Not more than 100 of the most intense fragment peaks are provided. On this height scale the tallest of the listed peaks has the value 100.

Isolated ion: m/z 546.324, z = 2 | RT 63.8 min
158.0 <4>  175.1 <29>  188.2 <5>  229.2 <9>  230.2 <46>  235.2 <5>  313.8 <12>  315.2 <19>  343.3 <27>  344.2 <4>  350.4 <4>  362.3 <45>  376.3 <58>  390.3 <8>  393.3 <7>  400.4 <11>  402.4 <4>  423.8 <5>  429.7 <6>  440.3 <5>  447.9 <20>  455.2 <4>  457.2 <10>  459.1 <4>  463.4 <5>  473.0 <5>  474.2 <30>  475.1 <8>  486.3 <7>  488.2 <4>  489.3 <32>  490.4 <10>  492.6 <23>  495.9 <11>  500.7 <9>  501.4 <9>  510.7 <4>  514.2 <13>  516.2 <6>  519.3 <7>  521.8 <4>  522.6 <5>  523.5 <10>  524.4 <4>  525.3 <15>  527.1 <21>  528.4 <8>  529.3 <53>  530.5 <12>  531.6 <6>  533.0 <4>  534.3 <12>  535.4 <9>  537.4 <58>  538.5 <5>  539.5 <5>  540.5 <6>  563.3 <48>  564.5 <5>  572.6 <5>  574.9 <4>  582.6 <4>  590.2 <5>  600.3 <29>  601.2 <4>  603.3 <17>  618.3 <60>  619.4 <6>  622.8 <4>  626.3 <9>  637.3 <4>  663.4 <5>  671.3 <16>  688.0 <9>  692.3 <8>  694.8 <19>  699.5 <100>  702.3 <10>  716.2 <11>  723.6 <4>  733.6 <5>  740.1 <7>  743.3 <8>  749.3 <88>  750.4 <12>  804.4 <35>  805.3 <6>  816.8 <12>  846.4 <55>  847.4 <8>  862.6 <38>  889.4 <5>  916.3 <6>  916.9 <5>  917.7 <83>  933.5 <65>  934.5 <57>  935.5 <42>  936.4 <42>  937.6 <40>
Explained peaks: y1 at 175.1, y3 at 393.3, y5 at 563.3, y6 at 692.3, y7 at 749.3, b1 at 343.3, b2 at 400.4, b3 at 529.3, b4 at 600.3, b5 at 699.5, b6 at 846.4, b7 at 917.7, y2-17 at 229.2, a1 at 315.2, a3 at 501.4, precursor-18^2+ at 537.4, b4 M+1 at 601.2, y7 M+1 at 750.4, b6 M+1 at 847.4
Rank 1: [+229.1629]-IGEAVFAR 0.99
Mods: a TMT 6/10/11-plex tag on the N-terminus
Chemical formula: C47[13C]4H83N12[15N]O13
Calculated mass: 1090.6338 Da
Share of listed intensity explained: 37%
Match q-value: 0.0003
From protein: 6-phosphogluconate dehydrogenase, decarboxylating (PGD, P52209)
Residues: 281-288
Protein's organism: Homo sapiens
Measured neutral mass: 1090.633 Da
Residues the ladder does not order: none

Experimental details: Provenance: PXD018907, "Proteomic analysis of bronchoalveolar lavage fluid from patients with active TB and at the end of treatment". The sample comes from Homo sapiens. Recorded for this sample: material: bronchoalveolar lavage fluid supernatant; mixed groups: active TB pretreatment and end of treatment in one TMT set; extract: albumin and IgG depleted, C18 StageTip fractionated peptides; fraction: fraction 5. Proteins were proteolysed with trypsin. Fragmentation by CID; spectra measured on Orbitrap Fusion Lumos. MS2 resolution: low (0.5 m/z tolerance).